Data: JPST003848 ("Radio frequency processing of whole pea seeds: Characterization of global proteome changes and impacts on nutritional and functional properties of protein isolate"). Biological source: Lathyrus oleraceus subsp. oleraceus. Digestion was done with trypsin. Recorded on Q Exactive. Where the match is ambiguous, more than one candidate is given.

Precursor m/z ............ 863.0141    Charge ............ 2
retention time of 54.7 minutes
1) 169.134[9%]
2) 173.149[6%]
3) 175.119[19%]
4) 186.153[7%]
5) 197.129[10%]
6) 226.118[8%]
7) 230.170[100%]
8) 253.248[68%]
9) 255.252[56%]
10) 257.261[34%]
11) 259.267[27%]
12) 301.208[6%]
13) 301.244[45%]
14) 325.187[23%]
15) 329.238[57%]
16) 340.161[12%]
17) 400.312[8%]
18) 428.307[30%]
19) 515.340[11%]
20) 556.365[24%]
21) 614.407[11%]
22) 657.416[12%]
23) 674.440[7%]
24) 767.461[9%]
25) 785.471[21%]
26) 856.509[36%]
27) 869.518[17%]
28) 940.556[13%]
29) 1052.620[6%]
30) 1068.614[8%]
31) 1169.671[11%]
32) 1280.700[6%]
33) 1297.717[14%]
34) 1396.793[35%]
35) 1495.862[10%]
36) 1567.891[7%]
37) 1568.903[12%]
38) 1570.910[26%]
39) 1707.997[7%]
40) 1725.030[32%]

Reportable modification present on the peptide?
Yes, specifically a TMT 6/10/11-plex tag on the N-terminus.

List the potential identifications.
#1 [+229.1629]-VVQTQAPVQLGSLR (99%)

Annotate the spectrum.
mz,ion
230.170,tag ion
329.238,b1
301.244,a1
856.509,b6
1396.793,y13
1725.030,precursor
428.307,b2
556.365,b3
325.187,int PVQ
785.471,b5
175.119,y1
869.518,y8
1297.717,y12
940.556,y9
657.416,b4
1169.671,y11
197.129,int PV
767.461,b5-H2O
169.134,int PV-CO
1068.614,y10
400.312,a2
1052.620,b8
1280.700,y12-NH3

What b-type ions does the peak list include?
b1, b2, b3, b4, b5, b6 and b8.

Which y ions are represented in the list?
y1, y8, y9, y10, y11, y12 and y13.

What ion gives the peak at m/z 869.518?
mz=869.518; ion=y8; description=the last 8 residues (PVQLGSLR), charge 1+

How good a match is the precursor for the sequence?
Since the calculated m/z is 863.0147, the error works out to -0.6 ppm.